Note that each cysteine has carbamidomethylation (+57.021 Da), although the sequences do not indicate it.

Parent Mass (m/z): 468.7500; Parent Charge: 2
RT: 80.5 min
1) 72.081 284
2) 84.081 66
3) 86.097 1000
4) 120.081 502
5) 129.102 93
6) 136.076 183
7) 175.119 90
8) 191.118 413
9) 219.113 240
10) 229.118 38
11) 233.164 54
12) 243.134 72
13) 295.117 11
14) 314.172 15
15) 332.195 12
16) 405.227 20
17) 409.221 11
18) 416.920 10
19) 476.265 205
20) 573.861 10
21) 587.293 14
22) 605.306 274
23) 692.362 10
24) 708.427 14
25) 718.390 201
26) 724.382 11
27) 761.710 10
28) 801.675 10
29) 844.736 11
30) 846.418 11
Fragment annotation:
175.119  y1+
405.227  y3+
476.265  y4+
605.306  y5+
718.390  y6+
219.113  b2+
332.195  b3+
587.293  y5-H2O+
191.118  a2+
243.134  internal IE
314.172  internal IEA
72.081  V immonium
86.097  L/I immonium
120.081  F immonium
Proposed peptide: AFIEAMVR
Confidence: 99%
Modified residues: none | Theoretical neutral mass: 935.4899 Da | Share of listed intensity explained: 86% | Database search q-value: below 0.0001 | From protein: LYSozyme (lys-4, Q20964) | Precursor neutral mass: 935.485 Da | Order not fixed by the main ion series: A1-F2, M6-V7

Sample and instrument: Sample source (organism): Caenorhabditis elegans. The sample: material: whole worms; extract: tryptic digest of worm lysate. Proteolysis: trypsin. MS used: Q Exactive.